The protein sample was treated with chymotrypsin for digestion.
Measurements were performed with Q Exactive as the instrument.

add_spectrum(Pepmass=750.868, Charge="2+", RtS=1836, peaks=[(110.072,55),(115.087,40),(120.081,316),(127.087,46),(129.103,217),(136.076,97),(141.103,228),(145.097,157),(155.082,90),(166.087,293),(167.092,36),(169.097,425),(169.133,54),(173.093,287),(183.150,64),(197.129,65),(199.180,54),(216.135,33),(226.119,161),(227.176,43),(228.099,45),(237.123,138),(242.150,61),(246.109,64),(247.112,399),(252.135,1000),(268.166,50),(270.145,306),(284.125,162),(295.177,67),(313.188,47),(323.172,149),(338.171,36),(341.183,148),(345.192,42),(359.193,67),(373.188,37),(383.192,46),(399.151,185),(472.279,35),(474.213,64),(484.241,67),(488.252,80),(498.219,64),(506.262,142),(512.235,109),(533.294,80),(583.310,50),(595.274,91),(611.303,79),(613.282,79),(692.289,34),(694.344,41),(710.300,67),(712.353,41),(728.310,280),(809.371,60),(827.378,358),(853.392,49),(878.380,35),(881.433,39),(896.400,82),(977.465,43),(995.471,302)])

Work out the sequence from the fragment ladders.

The precursor m/z of 750.868 at charge 2+ translates to a neutral mass of 1499.721 Da.

Here is the y series, read from the C-terminus and starting from water plus a proton (19.018):
y1 166.087: +147.069 = F
y2 237.123: +71.036 = A
y3 338.171: +101.048 = T
y5 506.262: +168.091 = maybe A + P; order not shown
The whole peptide (MH+) lies 994.47 above the last y ion, matching a gap that this step does not resolve

The b ladder begins at 1.007 (a proton) and is read from the N-terminus:
b2 197.129: +196.122 = maybe P + V; order not shown
b3 268.166: +71.037 = A
b4 383.192: +115.026 = D
b5 498.219: +115.027 = D
b6 611.303: +113.084 = L/I
b7 712.353: +101.050 = T
b8 827.378: +115.025 = D
b10 995.471: +168.093 = maybe A + P; order not shown

From these steps alone: (196.122 Da)ADDLTD(168.093 Da)(168.091 Da)TAF. Each L may be isoleucine.

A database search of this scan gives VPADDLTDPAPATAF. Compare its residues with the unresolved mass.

- VP: calculated 196.121, observed 196.122
- PA: calculated 168.090, observed 168.093
- PA: calculated 168.090, observed 168.091
Its calculated mass is 1499.714 Da, and the precursor gives 1499.721.

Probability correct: 99%
Assignments:
- y1, 166.09
- y2, 237.12
- y3, 338.17
- y5, 506.26
- b2, 197.13
- b3, 268.17
- b4, 383.19
- b5, 498.22
- b6, 611.30
- b7, 712.35
- b8, 827.38
- b10, 995.47
- y5-H2O, 488.25
- b7-H2O, 694.34
- b8-H2O, 809.37
- b10-H2O, 977.47
- a2, 169.13
- a6, 583.31
- int. PAT-H2O, 252.14
- int. PAT, 270.15
- int. PAD, 284.13
- int. APAT, 341.18
- int. PADD, 399.15
- int. PADDL, 512.24
- int. PADDLT, 613.28
- imm(F), 120.08
- y1 iso1, 167.09